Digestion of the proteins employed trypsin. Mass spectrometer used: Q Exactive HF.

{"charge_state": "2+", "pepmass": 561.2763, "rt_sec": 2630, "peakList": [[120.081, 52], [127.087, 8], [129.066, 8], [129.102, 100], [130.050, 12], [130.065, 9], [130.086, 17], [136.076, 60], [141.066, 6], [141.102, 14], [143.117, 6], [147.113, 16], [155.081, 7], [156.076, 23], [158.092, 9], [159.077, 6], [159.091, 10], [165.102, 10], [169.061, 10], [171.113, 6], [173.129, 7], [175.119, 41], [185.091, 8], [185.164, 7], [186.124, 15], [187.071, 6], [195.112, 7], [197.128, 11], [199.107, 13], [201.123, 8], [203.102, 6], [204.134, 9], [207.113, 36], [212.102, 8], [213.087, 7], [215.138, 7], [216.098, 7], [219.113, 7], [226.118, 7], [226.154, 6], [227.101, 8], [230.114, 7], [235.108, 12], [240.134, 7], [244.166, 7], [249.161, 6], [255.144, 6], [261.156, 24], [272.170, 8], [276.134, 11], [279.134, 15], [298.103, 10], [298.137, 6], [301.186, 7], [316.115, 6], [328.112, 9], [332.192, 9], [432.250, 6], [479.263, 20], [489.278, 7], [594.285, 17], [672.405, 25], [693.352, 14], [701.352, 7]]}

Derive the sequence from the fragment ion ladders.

With m/z 561.2763 and charge 2+, the precursor has a neutral mass of 1120.538 Da.

Take water plus a proton (19.018) as the start and read the y series from the C-terminus:
y1 147.113: +128.095 = K
y2 204.134: +57.021 = G
y3 261.156: +57.022 = G
y4 332.192: +71.036 = A
y5 479.263: +147.071 = F
y6 594.285: +115.022 = D
y7 693.352: +99.067 = V
From: last y ion; to: whole peptide (MH+); difference: 428.19 = a gap (residues unknown)

b ladder from the N-terminus, baseline proton = 1.007:
b? 187.071: +186.064 = a gap consistent with W, or A + D, or E + G
b? 316.115: +129.044 = E

The complement of y 693.352 lies 113.09 from b 316.115: L/I

Putting the steps together: [gap 186.064]ELVDFAGGK. This is not a full sequence. Any L could be I.

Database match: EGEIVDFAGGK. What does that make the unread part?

186.064 = EG (calculated 186.064)
Peptide mass: 1120.540 Da (calculated).

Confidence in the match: 99%
Assigned peaks: 129.102 (y1-H2O), 120.081 (F immonium), 261.156 (y3), 479.263 (y5), 594.285 (y6), 130.086 (y1-NH3), 147.113 (y1), 186.124 (y2-H2O), 693.352 (y7), 276.134 (int. FAG), 169.061 (b2-H2O), 298.103 (b3-H2O), 332.192 (y4), 204.134 (y2), 240.134 (y5++), 187.071 (b2), 316.115 (b3), 159.077 (a2)